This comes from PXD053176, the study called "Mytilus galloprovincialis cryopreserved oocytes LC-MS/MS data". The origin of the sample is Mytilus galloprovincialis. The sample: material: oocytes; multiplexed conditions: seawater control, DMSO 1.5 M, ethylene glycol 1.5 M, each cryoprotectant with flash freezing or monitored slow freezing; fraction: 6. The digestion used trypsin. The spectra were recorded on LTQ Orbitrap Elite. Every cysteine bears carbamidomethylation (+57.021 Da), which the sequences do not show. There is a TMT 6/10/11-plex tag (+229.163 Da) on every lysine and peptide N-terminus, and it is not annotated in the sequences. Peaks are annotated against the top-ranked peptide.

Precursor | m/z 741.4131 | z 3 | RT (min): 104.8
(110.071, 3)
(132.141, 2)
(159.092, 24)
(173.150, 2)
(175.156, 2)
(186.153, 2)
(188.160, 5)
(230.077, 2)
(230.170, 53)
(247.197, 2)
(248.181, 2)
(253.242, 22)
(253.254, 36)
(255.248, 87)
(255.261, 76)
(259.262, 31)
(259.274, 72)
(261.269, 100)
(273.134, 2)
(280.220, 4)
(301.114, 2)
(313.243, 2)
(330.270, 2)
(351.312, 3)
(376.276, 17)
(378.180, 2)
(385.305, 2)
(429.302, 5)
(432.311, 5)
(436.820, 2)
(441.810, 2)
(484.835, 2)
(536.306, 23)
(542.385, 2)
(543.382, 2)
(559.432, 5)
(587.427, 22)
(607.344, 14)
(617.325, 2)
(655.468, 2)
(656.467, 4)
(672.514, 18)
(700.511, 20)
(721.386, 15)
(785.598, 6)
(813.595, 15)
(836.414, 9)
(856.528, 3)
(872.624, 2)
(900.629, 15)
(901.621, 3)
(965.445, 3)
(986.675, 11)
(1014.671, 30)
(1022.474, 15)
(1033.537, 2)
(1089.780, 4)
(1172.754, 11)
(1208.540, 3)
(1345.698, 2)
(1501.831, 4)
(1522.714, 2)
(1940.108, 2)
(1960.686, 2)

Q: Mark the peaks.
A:
ion	m/z
imm. W	159.09
tag ion	230.17
int. DNA	301.11
y1	376.28
b4-H2O^2	441.81
y2	536.31
a1	559.43
b1	587.43
y3	607.34
a2	672.51
b2	700.51
y4	721.39
a3	785.60
b3	813.60
y5	836.41
b4	900.63
a5	986.68
b5	1014.67
y7	1022.47
b9	1501.83
y11	1522.71

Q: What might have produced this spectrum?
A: KILSNWGEDNACK
Chance of being right: 99%

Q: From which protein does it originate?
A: Mesencephalic astrocyte-derived neurotrophic factor homolog (MGAL_10B080209, A0A8B6DAP3), residues 140 to 152.